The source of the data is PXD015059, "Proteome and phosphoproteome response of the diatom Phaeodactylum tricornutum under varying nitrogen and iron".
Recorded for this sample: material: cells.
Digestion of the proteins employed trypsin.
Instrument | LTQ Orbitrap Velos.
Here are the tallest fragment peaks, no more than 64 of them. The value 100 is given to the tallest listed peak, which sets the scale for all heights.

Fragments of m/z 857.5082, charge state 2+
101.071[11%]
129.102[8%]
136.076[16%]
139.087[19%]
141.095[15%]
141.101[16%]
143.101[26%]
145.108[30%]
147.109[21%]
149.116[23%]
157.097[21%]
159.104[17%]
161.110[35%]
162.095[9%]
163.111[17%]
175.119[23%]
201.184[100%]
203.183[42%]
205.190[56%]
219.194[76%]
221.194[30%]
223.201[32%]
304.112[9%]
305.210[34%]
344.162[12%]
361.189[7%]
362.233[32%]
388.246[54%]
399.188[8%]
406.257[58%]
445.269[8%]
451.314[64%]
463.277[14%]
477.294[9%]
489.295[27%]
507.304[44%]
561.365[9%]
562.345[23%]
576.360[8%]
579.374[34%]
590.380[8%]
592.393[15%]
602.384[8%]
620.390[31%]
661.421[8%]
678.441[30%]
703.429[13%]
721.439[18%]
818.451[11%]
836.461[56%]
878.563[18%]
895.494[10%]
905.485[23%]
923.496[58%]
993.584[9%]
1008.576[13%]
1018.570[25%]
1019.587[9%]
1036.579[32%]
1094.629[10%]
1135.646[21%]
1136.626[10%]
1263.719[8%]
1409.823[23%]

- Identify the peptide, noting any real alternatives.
  (+304.21)-TTLTDSLVQK(+304.21)
Assignment confidence: near certain

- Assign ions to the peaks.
  101.071: Q immonium, 304.112: internal TDS, 305.210: tag ion, 406.257: b1, 451.314: y1, 489.295: b2-H2O, 507.304: b2, 561.365: y2-H2O, 562.345: y2-NH3, 579.374: y2, 592.393: a3, 602.384: b3-H2O, 620.390: b3, 661.421: y3-NH3, 678.441: y3, 703.429: b4-H2O, 721.439: b4, 818.451: b5-H2O, 836.461: b5, 878.563: y5, 895.494: a6, 905.485: b6-H2O, 923.496: b6, 993.584: y6, 1018.570: b7-H2O, 1036.579: b7, 1094.629: y7, 1135.646: b8

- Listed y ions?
  y1, y2, y3, y5, y6 and y7.

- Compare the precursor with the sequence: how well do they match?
  Error -6.7 ppm vs. calculated m/z 857.5140.

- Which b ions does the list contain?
  b1, b2, b3, b4, b5, b6, b7 and b8.